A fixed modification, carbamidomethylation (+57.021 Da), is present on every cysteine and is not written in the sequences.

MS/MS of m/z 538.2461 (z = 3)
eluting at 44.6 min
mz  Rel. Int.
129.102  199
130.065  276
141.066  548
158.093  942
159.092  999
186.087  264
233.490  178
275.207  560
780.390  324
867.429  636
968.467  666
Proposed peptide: NADGTWTSGADFDKK (very likely)
Modified residues: none
Molecular formula: C69H101N19O26
Monoisotopic mass: 1611.7165 Da
Precursor mass error: -0.0 ppm
Matched intensity: 82%
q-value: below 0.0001
Neutral mass: 1611.716 Da
Peak annotations: 275.207 [y2]; 780.390 [y7]; 867.429 [y8]; 968.467 [y9]; 186.087 [b2]; 129.102 [y1-H2O]; 158.093 [a2]; 159.092 [Imm-W]

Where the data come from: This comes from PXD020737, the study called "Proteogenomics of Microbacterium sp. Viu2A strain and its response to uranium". Species: Microbacterium sp. Conditions of this sample: strain: Viu2A. Protease: trypsin. The instrument in this experiment was Q Exactive HF.